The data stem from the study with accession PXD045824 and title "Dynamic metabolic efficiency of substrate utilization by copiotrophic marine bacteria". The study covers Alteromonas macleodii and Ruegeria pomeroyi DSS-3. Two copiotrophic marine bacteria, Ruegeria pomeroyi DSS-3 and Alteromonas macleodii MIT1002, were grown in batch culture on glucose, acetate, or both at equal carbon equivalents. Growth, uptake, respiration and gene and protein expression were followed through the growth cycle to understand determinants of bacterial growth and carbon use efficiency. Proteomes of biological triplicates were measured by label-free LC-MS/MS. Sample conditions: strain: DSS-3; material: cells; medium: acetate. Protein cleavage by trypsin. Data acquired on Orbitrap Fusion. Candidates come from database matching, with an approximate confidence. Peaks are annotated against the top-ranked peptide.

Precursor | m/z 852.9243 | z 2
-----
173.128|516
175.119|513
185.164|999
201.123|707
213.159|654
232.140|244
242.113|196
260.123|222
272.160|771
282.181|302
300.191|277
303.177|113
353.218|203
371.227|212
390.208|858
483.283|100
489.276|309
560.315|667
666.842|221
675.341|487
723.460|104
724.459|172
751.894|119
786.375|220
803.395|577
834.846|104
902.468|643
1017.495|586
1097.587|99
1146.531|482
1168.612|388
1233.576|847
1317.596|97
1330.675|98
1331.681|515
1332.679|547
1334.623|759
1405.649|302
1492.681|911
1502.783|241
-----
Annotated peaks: 175.119 (y1); 232.140 (y2); 303.177 (y3); 390.208 (y4); 489.276 (y5); 560.315 (y6); 675.341 (y7); 803.395 (y8); 902.468 (y9); 1017.495 (y10); 1146.531 (y11); 1233.576 (y12); 1334.623 (y13); 1405.649 (y14); 1492.681 (y15); 213.159 (b2); 300.191 (b3); 371.227 (b4); 786.375 (y8-NH3); 1317.596 (y13-NH3); 282.181 (b3-H2O); 353.218 (b4-H2O); 185.164 (a2); 173.128 (int IS-CO); 201.123 (int IS); 242.113 (int SAT-H2O); 260.123 (int SAT); 272.160 (int ISA)
Peptide call: VISATSEDVQDAVSAGR, confident
Mods: none
Elemental formula: C69H117N21O29
Calculated mass: 1703.8326 Da
Mass error: +0.8 ppm
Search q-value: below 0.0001
From protein: C4-dicarboxylate transport transcriptional regulatory protein DctD (dctD-2, Q5LKZ2)
Residues: 275-291